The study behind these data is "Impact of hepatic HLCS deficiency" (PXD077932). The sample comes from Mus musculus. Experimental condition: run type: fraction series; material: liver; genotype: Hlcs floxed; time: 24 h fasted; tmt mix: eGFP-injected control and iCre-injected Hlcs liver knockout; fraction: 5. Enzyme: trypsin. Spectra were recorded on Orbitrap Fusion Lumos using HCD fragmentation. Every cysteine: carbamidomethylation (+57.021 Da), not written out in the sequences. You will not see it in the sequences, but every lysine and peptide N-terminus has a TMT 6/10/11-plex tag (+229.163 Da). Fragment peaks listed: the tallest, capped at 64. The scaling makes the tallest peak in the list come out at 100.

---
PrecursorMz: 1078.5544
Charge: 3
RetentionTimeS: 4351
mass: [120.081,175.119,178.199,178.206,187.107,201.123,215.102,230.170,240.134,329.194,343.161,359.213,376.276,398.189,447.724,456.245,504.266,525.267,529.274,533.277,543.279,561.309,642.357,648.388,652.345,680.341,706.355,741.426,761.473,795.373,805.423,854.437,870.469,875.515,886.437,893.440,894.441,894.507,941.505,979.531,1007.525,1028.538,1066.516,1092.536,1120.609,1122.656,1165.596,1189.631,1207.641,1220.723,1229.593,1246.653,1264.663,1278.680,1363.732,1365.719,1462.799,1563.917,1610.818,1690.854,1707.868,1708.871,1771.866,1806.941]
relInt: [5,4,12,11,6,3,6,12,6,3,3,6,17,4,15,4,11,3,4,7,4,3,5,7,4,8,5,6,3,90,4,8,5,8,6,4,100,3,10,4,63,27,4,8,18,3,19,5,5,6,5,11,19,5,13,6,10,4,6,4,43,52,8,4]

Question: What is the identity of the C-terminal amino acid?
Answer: R, arginine.

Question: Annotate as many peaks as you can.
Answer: 894.441 b6, 795.373 b5, 1007.525 b7, 1708.871 y17-CH4SO M+1, 1707.868 y17-CH4SO, 1028.538 y10-CH4SO, 1264.663 b10, 1165.596 y11-CH4SO, 1120.609 b8, 1363.732 b11, 230.170 tag ion, 1246.653 b10-H2O, 941.505 y9-CH4SO, 1462.799 b12, 1771.866 y17, 680.341 b4, 1092.536 y10, 854.437 y17-CH4SO++, 533.277 b3, 1610.818 y16-CH4SO, 359.213 b1, 187.107 internal-DV-CO, 215.102 internal-DV, 741.426 y7-CH4SO, 1365.719 y13-CH4SO, 886.437 y17++, 706.355 y6, 1189.631 b9-H2O, 1229.593 y11, 642.357 y6-CH4SO, 120.081 imm. F, 1207.641 b9, 870.469 y8-CH4SO, 1278.680 y12-CH4SO, 175.119 y1, 1806.941 y18-CH4SO, 979.531 a7, 805.423 y7, 529.274 y5-CH4SO, 543.279 internal-PGSTSL, 201.123 internal-LS, 329.194 y3-CH4SO, 343.161 internal-PGST

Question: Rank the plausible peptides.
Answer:
- ESSFDVILSGVVPGSTSLHSAEVLAEM[Oxidation]AR (99%)

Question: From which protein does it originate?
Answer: Anamorsin (Ciapin1, Q8WTY4), residues 57 to 85.

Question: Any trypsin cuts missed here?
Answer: The peptide contains none.

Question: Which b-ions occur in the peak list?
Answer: b1, b3, b4, b5, b6, b7, b8, b9, b10, b11 and b12.

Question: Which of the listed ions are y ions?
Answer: y1, y6, y7, y10, y11 and y17.